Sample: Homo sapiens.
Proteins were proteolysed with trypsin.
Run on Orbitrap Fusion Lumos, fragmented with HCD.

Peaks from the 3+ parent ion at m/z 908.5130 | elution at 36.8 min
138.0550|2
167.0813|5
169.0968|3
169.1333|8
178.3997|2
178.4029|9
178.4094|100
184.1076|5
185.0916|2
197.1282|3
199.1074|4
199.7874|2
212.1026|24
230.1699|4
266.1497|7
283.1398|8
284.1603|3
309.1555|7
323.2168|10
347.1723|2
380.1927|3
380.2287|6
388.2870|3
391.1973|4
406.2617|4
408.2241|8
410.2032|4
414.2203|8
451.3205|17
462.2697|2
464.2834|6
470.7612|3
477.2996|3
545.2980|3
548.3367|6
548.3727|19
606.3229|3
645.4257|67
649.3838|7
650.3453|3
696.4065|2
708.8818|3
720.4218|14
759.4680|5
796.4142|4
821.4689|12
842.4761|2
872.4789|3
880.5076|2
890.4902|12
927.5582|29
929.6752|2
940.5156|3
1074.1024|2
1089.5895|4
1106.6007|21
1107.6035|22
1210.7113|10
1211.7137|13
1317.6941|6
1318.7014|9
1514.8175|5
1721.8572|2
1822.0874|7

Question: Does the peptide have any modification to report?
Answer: Yes, specifically a TMTpro tag on the N-terminus and a TMTpro tag on K22.

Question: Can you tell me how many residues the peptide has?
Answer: 22 residues.

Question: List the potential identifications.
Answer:
#1 [TMTpro]-TAATATSPTPNPVPSVPANPPK[TMTpro] (99%)

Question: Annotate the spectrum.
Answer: internal SP-H2O 167.0813; internal PA 169.0968; internal PV-CO 169.1333; internal PN-CO 184.1076; internal SP 185.0916; internal PV 197.1282; internal PT 199.1074; internal PN 212.1026; internal VPS-H2O 266.1497; internal PAN 283.1398; internal VPS 284.1603; internal PNP 309.1555; y3^2+ 323.2168; internal PANP 380.1927; b1 406.2617; internal PNPV 408.2241; internal PTPN 410.2032; y1 451.3205; y6^2+ 464.2834; b2 477.2996; b3 548.3367; y2 548.3727; internal PTPNPV 606.3229; y3 645.4257; b4 649.3838; b5 720.4218; y4 759.4680; b6 821.4689; b7-H2O 890.4902; y6 927.5582; b9 1106.6007; b9 isotope 1107.6035; y9 1210.7113; y9 isotope 1211.7137; b11 1317.6941; b11 isotope 1318.7014

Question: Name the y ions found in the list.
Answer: y1, y2, y3, y4, y6 and y9.

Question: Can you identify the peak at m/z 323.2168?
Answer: The ion y3^2+ gives the peak at m/z 323.2168; it corresponds to the last 3 residues (PPK), charge 2+.

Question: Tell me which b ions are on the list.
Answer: b1, b2, b3, b4, b5, b6, b9 and b11.